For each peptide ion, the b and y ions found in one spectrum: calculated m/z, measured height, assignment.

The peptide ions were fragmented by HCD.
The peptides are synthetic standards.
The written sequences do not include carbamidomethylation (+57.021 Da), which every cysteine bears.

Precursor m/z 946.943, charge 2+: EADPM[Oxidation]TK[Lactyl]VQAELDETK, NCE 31
ion 147.113: 196 y1
ion 201.087: 12 b2
ion 248.160: 80 y2
ion 316.114: 192 b3
ion 377.203: 36 y3
ion 413.167: 54 b4
ion 467.230: 36 y8^2
ion 480.721: 47 b8^2
ion 492.230: 194 y4
ion 560.202: 27 b5
ion 580.269: 51 b10^2
ion 605.314: 96 y5
ion 661.250: 13 b6
ion 667.346: 185 y11^2
ion 734.357: 170 y6
ion 789.390: 999 y13^2
ion 805.394: 205 y7
ion 933.452: 218 y8
ion 1032.521: 244 y9
ion 1088.493: 21 b9
ion 1232.637: 158 y10
ion 1333.685: 118 y11
ion 1480.720: 22 y12

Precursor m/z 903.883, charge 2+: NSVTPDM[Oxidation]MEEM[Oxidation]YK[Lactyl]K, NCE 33
ion 147.113: 999 y1
ion 202.082: 823 b2
ion 301.151: 908 b3
ion 347.229: 369 y2
ion 402.198: 818 b4
ion 703.288: 708 y10^2
ion 753.812: 396 y11^2
ion 786.370: 428 y5
ion 1046.453: 488 y7
ion 1405.568: 629 y10

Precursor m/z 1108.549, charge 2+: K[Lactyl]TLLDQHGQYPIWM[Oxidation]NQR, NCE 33
ion 175.119: 803 y1
ion 302.171: 823 b2
ion 415.255: 999 b3
ion 417.220: 513 y3
ion 528.339: 281 b4
ion 643.366: 462 b5
ion 750.335: 593 y5
ion 908.484: 667 b7
ion 960.472: 859 y7
ion 1093.564: 430 b9
ion 1123.535: 419 y8
ion 1256.627: 439 b10
ion 1308.615: 532 y10

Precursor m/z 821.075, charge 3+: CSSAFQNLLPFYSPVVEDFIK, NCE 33
ion 147.113: 326 y1
ion 248.070: 111 b2
ion 260.197: 122 y2
ion 326.171: 110 y5^2
ion 335.102: 108 b3
ion 406.139: 195 b4
ion 407.265: 237 y3
ion 425.239: 195 y7^2
ion 473.766: 121 y8^2
ion 522.292: 202 y4
ion 553.208: 255 b5
ion 651.335: 155 y5
ion 681.266: 195 b6
ion 750.403: 332 y6
ion 795.309: 577 b7
ion 849.472: 78 y7
ion 908.393: 370 b8
ion 946.524: 999 y8
ion 1033.556: 629 y9
ion 1196.620: 520 y10
ion 1343.688: 186 y11
ion 1440.741: 925 y12

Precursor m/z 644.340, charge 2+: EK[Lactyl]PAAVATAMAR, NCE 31
ion 175.119: 262 y1
ion 246.156: 80 y2
ion 330.166: 699 b2
ion 377.197: 24 y3
ion 427.219: 2 b3
ion 448.234: 34 y4
ion 479.761: 204 y10^2
ion 549.281: 87 y5
ion 557.284: 12 b11^2
ion 579.819: 12 y11^2
ion 620.318: 197 y6
ion 719.387: 135 y7
ion 790.424: 143 y8
ion 861.461: 135 y9
ion 911.483: 36 b9
ion 958.514: 999 y10

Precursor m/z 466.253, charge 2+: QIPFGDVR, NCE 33
ion 175.119: 517 y1
ion 242.150: 56 b2
ion 274.187: 999 y2
ion 339.203: 77 b3
ion 389.214: 305 y3

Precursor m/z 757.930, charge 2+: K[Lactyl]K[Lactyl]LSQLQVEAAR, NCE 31
ion 175.119: 259 y1
ion 246.156: 60 y2
ion 317.193: 146 y3
ion 337.185: 3 y6^2
ion 401.239: 867 b2
ion 421.753: 20 b6^2
ion 446.236: 223 y4
ion 514.324: 287 b3
ion 545.304: 176 y5
ion 557.814: 14 y10^2
ion 601.356: 41 b4
ion 657.872: 10 y11^2
ion 673.363: 251 y6
ion 729.414: 55 b5
ion 786.447: 249 y7
ion 842.498: 23 b6
ion 914.505: 222 y8
ion 970.557: 35 b7
ion 1001.537: 819 y9
ion 1069.625: 9 b8
ion 1114.621: 999 y10
ion 1269.705: 3 b10
ion 1314.738: 82 y11

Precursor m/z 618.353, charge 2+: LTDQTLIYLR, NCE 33
ion 175.119: 373 y1
ion 215.139: 386 b2
ion 288.203: 135 y2
ion 330.166: 51 b3
ion 451.266: 478 y3
ion 458.225: 73 b4
ion 559.272: 39 b5
ion 564.350: 559 y4
ion 677.434: 603 y5
ion 778.482: 721 y6
ion 906.541: 445 y7
ion 948.504: 34 b8
ion 1021.568: 999 y8
ion 1122.615: 361 y9